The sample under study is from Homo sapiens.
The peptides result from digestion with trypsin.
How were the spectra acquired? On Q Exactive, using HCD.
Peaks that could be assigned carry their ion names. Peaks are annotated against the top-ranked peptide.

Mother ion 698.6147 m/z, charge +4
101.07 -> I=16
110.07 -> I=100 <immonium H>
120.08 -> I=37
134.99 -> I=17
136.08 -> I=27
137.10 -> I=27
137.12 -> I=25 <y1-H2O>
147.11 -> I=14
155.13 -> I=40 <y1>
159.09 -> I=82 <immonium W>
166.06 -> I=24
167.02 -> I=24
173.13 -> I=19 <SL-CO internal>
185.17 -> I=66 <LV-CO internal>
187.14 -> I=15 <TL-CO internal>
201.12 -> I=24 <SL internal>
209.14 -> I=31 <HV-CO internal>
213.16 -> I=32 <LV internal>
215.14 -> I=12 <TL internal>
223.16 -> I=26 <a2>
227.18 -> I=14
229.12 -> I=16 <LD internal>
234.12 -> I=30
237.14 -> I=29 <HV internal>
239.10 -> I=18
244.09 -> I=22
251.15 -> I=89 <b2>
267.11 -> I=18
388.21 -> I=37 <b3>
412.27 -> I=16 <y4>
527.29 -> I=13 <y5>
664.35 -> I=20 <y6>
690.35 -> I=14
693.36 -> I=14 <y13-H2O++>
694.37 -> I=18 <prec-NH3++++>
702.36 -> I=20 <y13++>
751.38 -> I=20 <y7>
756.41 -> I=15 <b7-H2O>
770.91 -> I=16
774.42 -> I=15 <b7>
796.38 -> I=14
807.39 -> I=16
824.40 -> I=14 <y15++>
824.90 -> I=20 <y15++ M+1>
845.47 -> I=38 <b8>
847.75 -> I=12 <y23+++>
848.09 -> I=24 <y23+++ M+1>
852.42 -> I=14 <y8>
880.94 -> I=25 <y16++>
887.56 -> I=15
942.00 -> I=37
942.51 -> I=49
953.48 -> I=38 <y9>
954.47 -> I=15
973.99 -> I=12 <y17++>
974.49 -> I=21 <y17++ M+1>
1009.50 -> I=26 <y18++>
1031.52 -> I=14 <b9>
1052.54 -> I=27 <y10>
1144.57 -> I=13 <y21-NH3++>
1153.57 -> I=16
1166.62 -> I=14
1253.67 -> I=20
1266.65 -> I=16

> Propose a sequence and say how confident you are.
LHHVSSLAWLDEHTLVTTSHDASVK[+8.0142]
Posterior probability: 99%